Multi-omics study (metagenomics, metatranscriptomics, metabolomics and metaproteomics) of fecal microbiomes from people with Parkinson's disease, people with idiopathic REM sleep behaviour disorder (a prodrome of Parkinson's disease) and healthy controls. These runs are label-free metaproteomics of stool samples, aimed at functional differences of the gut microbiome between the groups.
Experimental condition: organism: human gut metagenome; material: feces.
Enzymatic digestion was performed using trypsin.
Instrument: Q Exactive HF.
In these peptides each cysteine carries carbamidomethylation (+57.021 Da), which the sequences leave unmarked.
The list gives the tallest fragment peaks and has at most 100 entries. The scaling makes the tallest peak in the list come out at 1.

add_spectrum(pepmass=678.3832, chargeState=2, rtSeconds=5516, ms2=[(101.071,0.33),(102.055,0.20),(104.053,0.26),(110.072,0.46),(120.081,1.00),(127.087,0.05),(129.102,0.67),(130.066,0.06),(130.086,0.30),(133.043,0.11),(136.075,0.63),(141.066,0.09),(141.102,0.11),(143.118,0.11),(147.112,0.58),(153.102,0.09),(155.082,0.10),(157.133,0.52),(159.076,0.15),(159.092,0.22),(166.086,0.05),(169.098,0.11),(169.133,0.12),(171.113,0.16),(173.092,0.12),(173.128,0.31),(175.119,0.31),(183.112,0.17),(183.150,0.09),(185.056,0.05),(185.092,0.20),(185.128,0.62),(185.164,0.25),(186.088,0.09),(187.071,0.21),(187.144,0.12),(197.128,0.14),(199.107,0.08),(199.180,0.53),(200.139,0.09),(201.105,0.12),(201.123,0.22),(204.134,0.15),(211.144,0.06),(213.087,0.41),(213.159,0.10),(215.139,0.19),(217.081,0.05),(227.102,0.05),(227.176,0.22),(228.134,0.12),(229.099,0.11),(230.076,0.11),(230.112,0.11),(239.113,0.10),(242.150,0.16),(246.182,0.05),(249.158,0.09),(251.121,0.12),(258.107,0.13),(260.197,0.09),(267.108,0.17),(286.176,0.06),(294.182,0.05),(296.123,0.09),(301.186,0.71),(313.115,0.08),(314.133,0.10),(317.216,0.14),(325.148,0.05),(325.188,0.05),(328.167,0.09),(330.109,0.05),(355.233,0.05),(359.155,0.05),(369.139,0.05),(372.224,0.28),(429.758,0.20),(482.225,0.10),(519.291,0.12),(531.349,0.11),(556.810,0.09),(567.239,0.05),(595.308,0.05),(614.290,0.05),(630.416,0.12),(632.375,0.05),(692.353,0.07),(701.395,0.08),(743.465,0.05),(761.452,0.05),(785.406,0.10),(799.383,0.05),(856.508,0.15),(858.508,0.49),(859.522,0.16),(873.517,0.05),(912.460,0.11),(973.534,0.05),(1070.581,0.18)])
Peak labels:
m/z 104.05: imm(M)
m/z 129.10: y1-18
m/z 130.09: y1-17
m/z 147.11: y1
m/z 157.13: a2
m/z 185.13: b2
m/z 260.20: y2
m/z 286.18: b3
m/z 296.12: int(TPD-18)
m/z 314.13: int(TPD)
m/z 317.22: y3
m/z 328.17: int(PMV)
m/z 372.22: y7-18^2
m/z 429.76: y8^2
m/z 531.35: y5
m/z 595.31: b6
m/z 630.42: y6
m/z 761.45: y7
m/z 858.51: y8
m/z 973.53: y9
m/z 1070.58: y10
Assignment: LATPDPMVTIGLK
Certainty: 99%
Molecular formula: C61H106N14O18S
Precursor mass error: -0.9 ppm
Matched intensity: 29%
Bond coverage: 10 of 12
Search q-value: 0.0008
Stretches of unproven order: L1-A2, T9-I10